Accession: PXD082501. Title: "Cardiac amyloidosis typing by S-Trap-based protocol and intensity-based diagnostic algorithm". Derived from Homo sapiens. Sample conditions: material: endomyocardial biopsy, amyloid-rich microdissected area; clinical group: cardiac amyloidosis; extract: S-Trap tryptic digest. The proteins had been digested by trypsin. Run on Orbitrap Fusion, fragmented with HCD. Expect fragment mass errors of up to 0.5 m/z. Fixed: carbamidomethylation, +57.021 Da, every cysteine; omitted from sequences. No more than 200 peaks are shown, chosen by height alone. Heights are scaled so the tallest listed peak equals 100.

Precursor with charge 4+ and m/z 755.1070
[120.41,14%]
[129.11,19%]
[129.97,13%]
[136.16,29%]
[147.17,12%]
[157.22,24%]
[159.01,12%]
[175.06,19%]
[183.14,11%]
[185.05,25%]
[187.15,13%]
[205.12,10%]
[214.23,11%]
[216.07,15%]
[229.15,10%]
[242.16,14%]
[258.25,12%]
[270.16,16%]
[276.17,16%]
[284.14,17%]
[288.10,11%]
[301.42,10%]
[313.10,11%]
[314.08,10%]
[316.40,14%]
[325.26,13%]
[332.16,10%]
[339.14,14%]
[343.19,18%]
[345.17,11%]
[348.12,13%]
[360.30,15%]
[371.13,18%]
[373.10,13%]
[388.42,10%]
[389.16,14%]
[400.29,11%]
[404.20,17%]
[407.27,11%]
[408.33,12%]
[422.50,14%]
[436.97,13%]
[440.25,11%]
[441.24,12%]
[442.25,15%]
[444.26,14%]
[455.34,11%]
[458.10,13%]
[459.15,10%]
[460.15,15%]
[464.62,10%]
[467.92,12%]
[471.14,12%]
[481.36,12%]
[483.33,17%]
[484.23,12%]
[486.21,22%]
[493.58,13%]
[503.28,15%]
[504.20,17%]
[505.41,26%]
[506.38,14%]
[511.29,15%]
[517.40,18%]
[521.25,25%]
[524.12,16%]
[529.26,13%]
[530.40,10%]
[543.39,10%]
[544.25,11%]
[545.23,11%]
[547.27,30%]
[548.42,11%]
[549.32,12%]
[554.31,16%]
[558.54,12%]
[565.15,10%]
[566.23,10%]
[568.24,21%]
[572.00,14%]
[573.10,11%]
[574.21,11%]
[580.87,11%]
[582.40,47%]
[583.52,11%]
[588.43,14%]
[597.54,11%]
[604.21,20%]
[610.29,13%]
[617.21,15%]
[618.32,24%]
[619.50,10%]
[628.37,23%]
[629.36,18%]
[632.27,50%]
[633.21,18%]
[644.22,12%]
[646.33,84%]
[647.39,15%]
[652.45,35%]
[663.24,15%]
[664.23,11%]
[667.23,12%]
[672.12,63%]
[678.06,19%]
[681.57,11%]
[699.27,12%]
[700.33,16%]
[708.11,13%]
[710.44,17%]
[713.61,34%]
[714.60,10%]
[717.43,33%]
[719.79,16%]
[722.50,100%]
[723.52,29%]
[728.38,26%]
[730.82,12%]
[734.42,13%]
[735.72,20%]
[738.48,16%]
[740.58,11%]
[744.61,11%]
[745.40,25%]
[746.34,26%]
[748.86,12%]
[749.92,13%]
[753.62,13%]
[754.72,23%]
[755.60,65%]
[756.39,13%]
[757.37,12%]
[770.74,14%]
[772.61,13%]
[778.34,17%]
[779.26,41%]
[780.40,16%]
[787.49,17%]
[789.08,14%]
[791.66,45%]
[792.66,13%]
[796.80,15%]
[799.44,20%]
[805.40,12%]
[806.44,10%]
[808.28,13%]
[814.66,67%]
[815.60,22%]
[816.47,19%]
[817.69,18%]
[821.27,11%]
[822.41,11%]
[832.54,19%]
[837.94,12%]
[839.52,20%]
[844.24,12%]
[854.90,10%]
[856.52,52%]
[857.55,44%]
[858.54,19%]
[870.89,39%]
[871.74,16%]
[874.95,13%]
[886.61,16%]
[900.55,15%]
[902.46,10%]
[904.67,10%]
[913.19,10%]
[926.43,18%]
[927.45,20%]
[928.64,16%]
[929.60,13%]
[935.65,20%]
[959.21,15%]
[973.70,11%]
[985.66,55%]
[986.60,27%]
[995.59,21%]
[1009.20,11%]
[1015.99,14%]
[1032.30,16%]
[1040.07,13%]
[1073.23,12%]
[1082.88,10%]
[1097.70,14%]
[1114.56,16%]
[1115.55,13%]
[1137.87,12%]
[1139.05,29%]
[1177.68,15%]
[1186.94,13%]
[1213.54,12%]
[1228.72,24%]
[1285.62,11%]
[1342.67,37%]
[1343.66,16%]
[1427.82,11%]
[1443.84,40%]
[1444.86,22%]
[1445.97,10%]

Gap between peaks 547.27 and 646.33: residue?
Gap 99.06: valine (V), residue mass 99.07.

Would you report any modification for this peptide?
Yes: oxidation on M1 and oxidation on M12.

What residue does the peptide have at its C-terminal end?
Lysine, written K.

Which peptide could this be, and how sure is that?
M(ox)GPSSAVPGDSM(ox)QLAITGGNEEGFFTTRK
Match confidence: firm, 98%
Next best: n/a

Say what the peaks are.
129.11 y1-H2O | 147.17 y1 | 187.15 b2-H2O | 205.12 b2 | 284.14 b3-H2O | 389.16 b4 | 505.41 y4 | 529.26 b6-H2O | 547.27 b6 | 548.42 b6 iso1 | 628.37 b7-H2O | 646.33 b7 | 647.39 b7 iso1 | 652.45 y5 | 672.12 y12++ | 722.50 b15-H2O++ or y13++ | 779.26 y14++ | 791.66 y22+++ | 799.44 y6 | 814.66 y15++ | 839.52 y7-NH3 | 856.52 y7 | 870.89 y16++ | 985.66 y8 | 986.60 y8 iso1 | 1114.56 y9 | 1115.55 y9 iso1 | 1228.72 y10 | 1285.62 y11 | 1342.67 y12 | 1343.66 y12 iso1 | 1443.84 y13 | 1444.86 y13 iso1

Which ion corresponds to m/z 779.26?
Ion: y14++. m/z: 779.26. Corresponds to the last 14 residues (ITGGNEEGFFTTRK), charge 2+.

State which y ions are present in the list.
y1, y4, y5, y6, y7, y8, y9, y10, y11, y12, y13, y14, y15, y16 and y22.

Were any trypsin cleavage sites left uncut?
It contains 1, located after R28.